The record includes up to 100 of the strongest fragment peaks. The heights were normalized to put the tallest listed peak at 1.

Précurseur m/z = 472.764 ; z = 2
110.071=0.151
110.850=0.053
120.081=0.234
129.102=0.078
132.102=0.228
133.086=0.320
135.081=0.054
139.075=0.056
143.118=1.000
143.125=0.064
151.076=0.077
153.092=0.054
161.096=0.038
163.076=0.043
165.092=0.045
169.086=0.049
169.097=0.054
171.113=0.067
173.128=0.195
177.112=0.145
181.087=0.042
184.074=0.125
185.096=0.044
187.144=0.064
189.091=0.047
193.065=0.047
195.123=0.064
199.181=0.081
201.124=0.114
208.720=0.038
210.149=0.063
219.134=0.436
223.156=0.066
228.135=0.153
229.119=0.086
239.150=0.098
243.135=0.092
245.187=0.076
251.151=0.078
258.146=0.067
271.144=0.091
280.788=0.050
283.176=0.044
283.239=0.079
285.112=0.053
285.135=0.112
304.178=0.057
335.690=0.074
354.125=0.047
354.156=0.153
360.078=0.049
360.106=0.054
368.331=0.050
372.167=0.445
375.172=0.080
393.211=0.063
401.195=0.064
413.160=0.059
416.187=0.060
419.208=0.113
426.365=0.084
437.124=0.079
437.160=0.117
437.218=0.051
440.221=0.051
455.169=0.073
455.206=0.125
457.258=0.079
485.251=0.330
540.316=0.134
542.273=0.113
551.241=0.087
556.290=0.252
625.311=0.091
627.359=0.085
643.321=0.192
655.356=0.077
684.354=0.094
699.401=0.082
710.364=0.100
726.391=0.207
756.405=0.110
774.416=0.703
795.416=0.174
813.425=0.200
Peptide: GLSFHIASL (prob. 99%)
Mods: none
Chemical formula: C44H69N11O12
Explained intensity: 48%
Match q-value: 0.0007
Source protein: Cytoplasmic dynein 2 intermediate chain 1 (DYNC2I1, Q8WVS4)
Identified fragments: 132.10: y1, 219.13: y2, 540.32: y5, 774.42: y7, 171.11: b2, 258.15: b3, 542.27: b5, 655.36: b6, 726.39: b7, 813.43: b8, 201.12: y2-H2O, 756.41: y7-H2O, 795.42: b8-H2O, 143.12: a2, 627.36: a6, 354.16: internal SFH-H2O, 372.17: internal SFH, 485.25: internal LSFH, 110.07: Imm-H, 120.08: Imm-F

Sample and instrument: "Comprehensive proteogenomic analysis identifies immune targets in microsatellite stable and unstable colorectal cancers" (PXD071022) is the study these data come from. Source species: Homo sapiens. The workflow contained no protease digestion step. Measurements were performed with Orbitrap Ascend as the instrument.